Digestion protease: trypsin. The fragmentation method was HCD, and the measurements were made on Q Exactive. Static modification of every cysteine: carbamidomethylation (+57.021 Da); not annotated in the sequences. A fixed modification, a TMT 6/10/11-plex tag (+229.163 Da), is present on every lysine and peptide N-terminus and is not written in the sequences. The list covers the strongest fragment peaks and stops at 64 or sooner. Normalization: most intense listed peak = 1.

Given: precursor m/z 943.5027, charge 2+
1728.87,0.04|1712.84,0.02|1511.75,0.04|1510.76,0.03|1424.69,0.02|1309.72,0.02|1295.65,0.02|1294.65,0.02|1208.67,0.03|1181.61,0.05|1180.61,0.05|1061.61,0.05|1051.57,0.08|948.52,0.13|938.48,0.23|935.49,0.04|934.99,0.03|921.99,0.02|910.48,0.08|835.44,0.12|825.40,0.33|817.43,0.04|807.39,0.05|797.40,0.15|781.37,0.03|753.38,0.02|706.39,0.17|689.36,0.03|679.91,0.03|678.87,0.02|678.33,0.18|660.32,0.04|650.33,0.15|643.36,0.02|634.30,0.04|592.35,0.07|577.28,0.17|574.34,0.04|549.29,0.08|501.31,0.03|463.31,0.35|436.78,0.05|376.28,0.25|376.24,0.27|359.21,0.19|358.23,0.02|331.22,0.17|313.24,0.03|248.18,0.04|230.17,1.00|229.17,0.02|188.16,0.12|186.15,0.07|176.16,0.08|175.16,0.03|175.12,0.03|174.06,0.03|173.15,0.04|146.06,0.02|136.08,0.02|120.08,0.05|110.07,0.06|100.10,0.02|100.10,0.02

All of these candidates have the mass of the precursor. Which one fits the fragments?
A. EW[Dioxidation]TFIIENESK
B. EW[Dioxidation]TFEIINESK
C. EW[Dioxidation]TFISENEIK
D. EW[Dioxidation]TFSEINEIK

A fits best. Matching b and y ions: 17 for A, 13 for B, 10 for C and 8 for D.

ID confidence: 90%
Annotated peaks:
376.28 → y1
463.31 → y2
592.35 → y3
706.39 → y4
835.44 → y5
948.52 → y6
1061.61 → y7
1208.67 → y8
1309.72 → y9
359.21 → b1
577.28 → b2
678.33 → b3
825.40 → b4
938.48 → b5
1051.57 → b6
1180.61 → b7
1294.65 → b8
574.34 → y3-H2O
689.36 → y4-NH3
817.43 → y5-H2O
1510.76 → y10-NH3
660.32 → b3-H2O
807.39 → b4-H2O
331.22 → a1
549.29 → a2
650.33 → a3
797.40 → a4
910.48 → a5
934.99 → prec-NH3 2+
120.08 → imm F
230.17 → cleaved tag
935.49 → prec-NH3 2+ 13C
1181.61 → b7 13C
1295.65 → b8 13C
1511.75 → y10-NH3 13C